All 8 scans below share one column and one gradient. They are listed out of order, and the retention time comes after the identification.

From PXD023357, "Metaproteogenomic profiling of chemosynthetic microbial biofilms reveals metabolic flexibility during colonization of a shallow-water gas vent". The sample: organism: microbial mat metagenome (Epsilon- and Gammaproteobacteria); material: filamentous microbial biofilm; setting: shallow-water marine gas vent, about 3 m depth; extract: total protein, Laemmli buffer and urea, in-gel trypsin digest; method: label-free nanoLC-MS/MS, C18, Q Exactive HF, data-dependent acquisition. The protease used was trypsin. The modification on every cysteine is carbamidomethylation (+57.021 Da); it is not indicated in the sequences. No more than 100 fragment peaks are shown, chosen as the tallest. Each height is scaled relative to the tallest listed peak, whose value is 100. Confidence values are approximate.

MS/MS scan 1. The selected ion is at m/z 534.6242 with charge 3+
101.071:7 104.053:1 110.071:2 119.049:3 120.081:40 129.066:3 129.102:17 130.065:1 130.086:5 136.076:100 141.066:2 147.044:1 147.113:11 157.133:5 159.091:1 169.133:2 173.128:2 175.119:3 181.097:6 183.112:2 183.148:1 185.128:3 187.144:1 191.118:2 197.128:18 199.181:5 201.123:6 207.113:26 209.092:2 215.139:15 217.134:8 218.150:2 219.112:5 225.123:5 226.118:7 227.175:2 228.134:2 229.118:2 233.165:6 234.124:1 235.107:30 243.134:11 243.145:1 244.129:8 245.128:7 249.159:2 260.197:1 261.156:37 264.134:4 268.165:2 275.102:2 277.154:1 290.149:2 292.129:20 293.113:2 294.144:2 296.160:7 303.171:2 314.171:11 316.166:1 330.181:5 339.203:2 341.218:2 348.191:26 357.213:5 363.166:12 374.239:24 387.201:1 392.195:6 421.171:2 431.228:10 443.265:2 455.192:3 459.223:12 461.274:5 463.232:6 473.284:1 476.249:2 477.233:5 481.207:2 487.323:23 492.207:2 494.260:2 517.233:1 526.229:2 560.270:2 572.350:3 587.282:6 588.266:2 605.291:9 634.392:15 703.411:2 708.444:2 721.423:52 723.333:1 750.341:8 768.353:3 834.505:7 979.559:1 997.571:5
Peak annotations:
mz,ion
147.11,y1 +K
261.16,y2 +N
374.24,y3 +L
487.32,y4 +L
634.39,y5 +F
721.42,y6 +S
834.51,y7 +L
997.57,y8 +Y
243.13,b2 +EL
314.17,b3 +A
477.23,b4 +Y
605.29,b5 +Q
768.35,b6 +Y
129.10,y1-H2O
130.09,y1-NH3
243.15,y2-H2O
244.13,y2-NH3
357.21,y3-NH3
703.41,y6-H2O
979.56,y8-H2O
225.12,b2-H2O
296.16,b3-H2O
459.22,b4-H2O
587.28,b5-H2O
588.27,b5-NH3
750.34,b6-H2O
215.14,a2
157.13,internal LA-CO
173.13,internal LS-CO
183.11,internal LS-H2O
185.13,internal LA
199.18,internal LL-CO
201.12,internal LS
207.11,internal AY-CO
227.18,internal LL
228.13,internal LN
235.11,internal AY
249.16,internal YL-CO
264.13,internal YQ-CO
277.15,internal YL
292.13,internal YQ
341.22,internal LLN
348.19,internal LAY
363.17,internal AYQ
455.19,internal YQY
461.27,internal LSFL
476.25,internal LAYQ
526.23,internal AYQY
101.07,immonium Q
120.08,immonium F
136.08,immonium Y
Rank 1: ELAYQYLSFLLNK, confident, 99%
tR = 155.7 min

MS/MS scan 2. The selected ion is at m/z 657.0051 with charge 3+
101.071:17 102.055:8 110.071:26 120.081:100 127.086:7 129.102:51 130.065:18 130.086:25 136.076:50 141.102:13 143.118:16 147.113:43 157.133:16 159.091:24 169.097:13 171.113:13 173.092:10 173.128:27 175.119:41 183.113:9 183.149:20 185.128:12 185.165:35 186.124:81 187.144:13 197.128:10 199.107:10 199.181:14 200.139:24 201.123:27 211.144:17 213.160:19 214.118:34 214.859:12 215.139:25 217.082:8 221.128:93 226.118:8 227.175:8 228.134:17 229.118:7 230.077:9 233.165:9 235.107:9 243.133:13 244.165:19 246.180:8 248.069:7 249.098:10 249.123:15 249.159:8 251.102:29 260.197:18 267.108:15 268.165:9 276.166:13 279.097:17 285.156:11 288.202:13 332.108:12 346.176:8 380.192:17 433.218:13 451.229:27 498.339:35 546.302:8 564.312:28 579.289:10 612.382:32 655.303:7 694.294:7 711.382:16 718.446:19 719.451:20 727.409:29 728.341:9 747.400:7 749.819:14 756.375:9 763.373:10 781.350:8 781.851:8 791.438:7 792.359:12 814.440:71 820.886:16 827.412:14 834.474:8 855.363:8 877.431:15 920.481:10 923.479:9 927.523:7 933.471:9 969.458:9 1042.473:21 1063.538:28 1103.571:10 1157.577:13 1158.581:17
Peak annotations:
mz,ion
175.12,y1 +R
288.20,y2 +I
498.34,y4 +PI
612.38,y5 +N
727.41,y6 +D
814.44,y7 +S
927.52,y8 +L
1157.58,y10 +DD
579.29,y10(2+)
920.48,y16(2+)
267.11,b2 +EH
380.19,b3 +L
451.23,b4 +A
226.12,b4(2+)
564.31,b5 +I
711.38,b6 +F
1042.47,b9 +TDD
249.10,b2-H2O
433.22,b4-H2O
546.30,b5-H2O
102.06,a1
332.11,internal TDD
110.07,immonium H
120.08,immonium F
1158.58,y10+i
Rank 1: EHLAIFTDDLSDNPIIR, confident, 99%
tR = 136.6 min

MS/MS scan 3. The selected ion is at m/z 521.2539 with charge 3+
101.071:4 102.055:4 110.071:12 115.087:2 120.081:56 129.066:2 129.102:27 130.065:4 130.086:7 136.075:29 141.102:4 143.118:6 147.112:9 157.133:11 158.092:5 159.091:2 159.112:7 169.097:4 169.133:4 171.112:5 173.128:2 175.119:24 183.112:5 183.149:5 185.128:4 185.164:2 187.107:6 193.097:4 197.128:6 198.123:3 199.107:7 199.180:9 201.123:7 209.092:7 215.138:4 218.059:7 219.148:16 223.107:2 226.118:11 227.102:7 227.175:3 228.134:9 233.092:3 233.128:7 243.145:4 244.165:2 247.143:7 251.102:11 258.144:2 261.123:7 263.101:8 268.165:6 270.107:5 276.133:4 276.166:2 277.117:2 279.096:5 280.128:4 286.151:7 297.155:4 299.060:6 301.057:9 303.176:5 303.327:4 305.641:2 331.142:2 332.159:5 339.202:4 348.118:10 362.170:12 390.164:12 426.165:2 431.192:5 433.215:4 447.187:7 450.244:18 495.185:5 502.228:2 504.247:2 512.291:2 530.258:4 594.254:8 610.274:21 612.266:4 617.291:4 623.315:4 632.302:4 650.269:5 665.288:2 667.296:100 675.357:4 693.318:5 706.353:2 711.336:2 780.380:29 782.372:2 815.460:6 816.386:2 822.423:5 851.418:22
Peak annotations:
mz,ion
175.12,y1 +R
303.18,y2 +Q
450.24,y3 +F
610.27,y4 +C
305.64,y4(2+)
667.30,y5 +G
780.38,y6 +L
851.42,y7 +A
247.14,b2 +VF
362.17,b3 +D
612.27,b5 +YS
711.34,b6 +V
782.37,b7 +A
158.09,y1-NH3
286.15,y2-NH3
433.22,y3-NH3
650.27,y5-NH3
594.25,b5-H2O
693.32,b6-H2O
219.15,a2
143.12,internal VA-CO
157.13,internal AL-CO
159.11,internal SV-CO
169.10,internal SV-H2O
171.11,internal VA
185.13,internal AL
187.11,internal SV
218.06,internal GC
223.11,internal YS-CO
233.09,internal YS-H2O
251.10,internal YS
258.14,internal SVA
263.10,internal FD
276.13,internal FQ
279.10,internal DY
331.14,internal LGC
426.17,internal FDY
101.07,immonium Q
120.08,immonium F
136.08,immonium Y
Rank 1: VFDYSVALGCFQR, confident, 99%
tR = 133.5 min

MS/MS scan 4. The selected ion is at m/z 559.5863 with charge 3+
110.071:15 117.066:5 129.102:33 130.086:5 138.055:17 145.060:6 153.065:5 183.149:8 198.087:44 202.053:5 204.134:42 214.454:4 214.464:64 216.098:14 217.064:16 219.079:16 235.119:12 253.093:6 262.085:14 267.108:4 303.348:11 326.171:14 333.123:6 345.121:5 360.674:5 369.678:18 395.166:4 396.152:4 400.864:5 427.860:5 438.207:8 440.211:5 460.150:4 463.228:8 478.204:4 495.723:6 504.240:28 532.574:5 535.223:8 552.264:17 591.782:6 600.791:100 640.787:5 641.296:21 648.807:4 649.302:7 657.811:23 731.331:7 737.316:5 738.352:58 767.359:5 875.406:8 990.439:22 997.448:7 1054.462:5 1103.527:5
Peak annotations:
mz,ion
204.13,y2 +GK
504.24,y6
641.30,y7 +H
738.35,y8 +P
369.68,y8(2+)
875.41,y9 +H
438.21,y9(2+)
990.44,y10 +D
495.72,y10(2+)
1103.53,y11 +I
552.26,y11(2+)
600.79,y12(2+) +P
657.81,y13(2+) +N
731.33,y14(2+) +M[Oxidation]
145.06,b2 +GS
216.10,b3 +A
737.32,b15(2+)
129.10,y1-H2O
130.09,y1-NH3
360.67,y8-H2O(2+)
591.78,y12-H2O(2+)
648.81,y13-H2O(2+)
649.30,y13-NH3(2+)
198.09,b3-H2O
345.12,b4-H2O
460.15,b5-NH3
117.07,a2
219.08,internal AM[Oxidation]
235.12,internal HP
253.09,internal DH
262.09,internal M[Oxidation]N
326.17,internal PID
333.12,internal AM[Oxidation]N
440.21,internal NPID
463.23,internal PIDH
535.22,internal PHGGGE
110.07,immonium H
Rank 1: GSAM[Oxidation]NPIDHPHGGGEGK, confident, 99%
tR = 31.0 min

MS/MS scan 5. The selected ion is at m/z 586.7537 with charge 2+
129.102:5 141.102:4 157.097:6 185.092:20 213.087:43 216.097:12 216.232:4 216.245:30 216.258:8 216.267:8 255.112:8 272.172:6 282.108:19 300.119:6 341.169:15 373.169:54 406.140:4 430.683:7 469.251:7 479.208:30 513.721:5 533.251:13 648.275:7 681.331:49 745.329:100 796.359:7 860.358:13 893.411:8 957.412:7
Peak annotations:
mz,ion
272.17,y2 +PR
533.25,y4 +M[Oxidation]N
648.28,y5 +D
745.33,y6 +P
373.17,y6(2+)
860.36,y7 +D
430.68,y7(2+)
957.41,y8 +P
479.21,y8(2+)
216.10,b3 +AGS
469.25,y4-CH4SO
681.33,y6-CH4SO
341.17,y6-CH4SO(2+)
796.36,y7-CH4SO
893.41,y8-CH4SO
513.72,y9-H2O(2+)
157.10,internal SP-CO
185.09,internal SP
213.09,internal PD
282.11,internal SPD-H2O
300.12,internal SPD
Rank 1: AGSPDPDM[Oxidation]NPR, confident, 99%
tR = 30.5 min

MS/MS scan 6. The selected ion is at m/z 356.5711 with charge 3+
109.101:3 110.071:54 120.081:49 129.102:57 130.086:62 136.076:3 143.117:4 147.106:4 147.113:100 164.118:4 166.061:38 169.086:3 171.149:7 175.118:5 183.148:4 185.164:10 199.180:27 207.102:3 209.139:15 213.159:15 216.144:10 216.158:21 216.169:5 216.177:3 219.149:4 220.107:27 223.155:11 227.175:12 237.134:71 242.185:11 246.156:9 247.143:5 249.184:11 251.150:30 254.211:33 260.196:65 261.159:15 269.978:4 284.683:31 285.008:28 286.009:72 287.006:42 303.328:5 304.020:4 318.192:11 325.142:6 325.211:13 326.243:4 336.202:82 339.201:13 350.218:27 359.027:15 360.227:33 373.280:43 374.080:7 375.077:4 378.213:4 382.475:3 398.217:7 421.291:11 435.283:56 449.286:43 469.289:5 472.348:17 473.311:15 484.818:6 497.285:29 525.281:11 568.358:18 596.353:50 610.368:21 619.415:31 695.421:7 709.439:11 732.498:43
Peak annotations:
mz,ion
147.11,y1 +K
260.20,y2 +L
373.28,y3 +L
472.35,y4 +V
619.42,y5 +F
732.50,y6 +L
435.28,y7(2+) +H
484.82,y8(2+) +V
336.20,b3 +VVH
449.29,b4 +L
596.35,b5 +F
695.42,b6 +V
129.10,y1-H2O
130.09,y1-NH3
242.19,y2-H2O
318.19,b3-H2O
216.14,b4-H2O(2+)
171.15,a2
421.29,a4
568.36,a5
185.16,internal VL-CO
199.18,internal LL-CO
209.14,internal VH-CO
213.16,internal VL
219.15,internal FV-CO
223.16,internal HL-CO
227.18,internal LL
237.13,internal VH
247.14,internal FV
251.15,internal HL
261.16,internal LF
326.24,internal VLL
350.22,internal VHL
360.23,internal LFV
398.22,internal HLF
473.31,internal LFVL
497.29,internal VHLF
110.07,immonium H
120.08,immonium F
Rank 1: VVHLFVLLK, confident, 99%
tR = 131.7 min

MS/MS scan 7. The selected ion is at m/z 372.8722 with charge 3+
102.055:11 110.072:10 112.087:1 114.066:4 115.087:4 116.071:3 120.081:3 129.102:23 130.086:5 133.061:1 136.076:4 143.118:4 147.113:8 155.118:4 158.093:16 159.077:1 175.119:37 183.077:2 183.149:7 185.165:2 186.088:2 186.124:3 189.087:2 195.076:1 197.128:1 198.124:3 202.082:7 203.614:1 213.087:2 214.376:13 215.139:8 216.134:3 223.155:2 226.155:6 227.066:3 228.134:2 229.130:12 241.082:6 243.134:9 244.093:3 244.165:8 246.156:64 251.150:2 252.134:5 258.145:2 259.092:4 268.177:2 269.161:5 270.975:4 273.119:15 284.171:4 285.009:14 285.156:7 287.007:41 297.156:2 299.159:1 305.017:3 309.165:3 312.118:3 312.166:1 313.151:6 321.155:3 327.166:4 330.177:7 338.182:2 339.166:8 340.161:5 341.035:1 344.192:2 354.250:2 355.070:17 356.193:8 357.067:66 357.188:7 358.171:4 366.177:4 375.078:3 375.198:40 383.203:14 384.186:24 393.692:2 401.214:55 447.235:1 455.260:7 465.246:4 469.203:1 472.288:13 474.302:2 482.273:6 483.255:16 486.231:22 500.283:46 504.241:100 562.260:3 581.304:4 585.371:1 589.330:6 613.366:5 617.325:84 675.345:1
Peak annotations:
mz,ion
175.12,y1 +R
246.16,y2 +A
375.20,y3 +E
504.24,y4 +E
617.33,y5 +I
309.17,y5(2+)
216.13,b2 +KS
330.18,b3 +N
401.21,b4 +A
500.28,b5 +V
613.37,b6 +I
158.09,y1-NH3
229.13,y2-NH3
357.19,y3-H2O
358.17,y3-NH3
486.23,y4-H2O
198.12,b2-H2O
312.17,b3-H2O
313.15,b3-NH3
383.20,b4-H2O
384.19,b4-NH3
482.27,b5-H2O
483.26,b5-NH3
472.29,a5
585.37,a6
186.09,internal NA
202.08,internal SN
215.14,internal IE-CO
241.08,internal EE-H2O
243.13,internal IE
259.09,internal EE
273.12,internal SNA
285.16,internal NAV
102.06,immonium E
112.09,immonium R-NH3
Rank 1: KSNAVIEEAR, confident, 99%
tR = 36.0 min

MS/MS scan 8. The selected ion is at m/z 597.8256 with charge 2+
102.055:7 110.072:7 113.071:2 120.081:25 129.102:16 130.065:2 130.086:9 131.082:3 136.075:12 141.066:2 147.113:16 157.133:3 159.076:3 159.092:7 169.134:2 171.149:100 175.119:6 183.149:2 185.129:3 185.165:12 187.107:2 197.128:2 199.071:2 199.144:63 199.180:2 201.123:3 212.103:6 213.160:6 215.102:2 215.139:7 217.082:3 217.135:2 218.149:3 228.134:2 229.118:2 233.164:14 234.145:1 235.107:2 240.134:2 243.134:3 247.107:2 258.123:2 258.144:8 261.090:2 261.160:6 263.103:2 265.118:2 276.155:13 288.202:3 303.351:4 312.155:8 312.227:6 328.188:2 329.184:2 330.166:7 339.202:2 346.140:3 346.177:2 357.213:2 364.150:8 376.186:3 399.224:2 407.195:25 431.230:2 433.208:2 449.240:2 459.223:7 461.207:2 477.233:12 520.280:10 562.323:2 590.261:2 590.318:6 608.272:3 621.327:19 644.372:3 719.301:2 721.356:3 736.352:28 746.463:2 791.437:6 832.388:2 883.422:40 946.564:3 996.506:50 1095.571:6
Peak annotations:
mz,ion
147.11,y1 +K
276.16,y2 +E
407.20,y3 +M
520.28,y4 +L
621.33,y5 +T
736.35,y6 +D
883.42,y7 +F
996.51,y8 +L
1095.57,y9 +V
199.14,b2 +VV
312.23,b3 +L
129.10,y1-H2O
130.09,y1-NH3
258.14,y2-H2O
433.21,y7-H2O(2+)
171.15,a2
185.17,internal VL-CO
197.13,internal TL-H2O
199.07,internal DT-H2O
213.16,internal VL
215.14,internal TL
217.08,internal DT
233.16,internal LF-CO
235.11,internal FD-CO
261.09,internal ME
261.16,internal LF
263.10,internal FD
312.16,internal DTL-H2O
330.17,internal DTL
346.14,internal FDT-H2O
346.18,internal TLM
364.15,internal FDT
376.19,internal LFD
461.21,internal DTLM
477.23,internal LFDT
102.06,immonium E
120.08,immonium F
Rank 1: VVLFDTLMEK, confident, 99%
tR = 134.8 min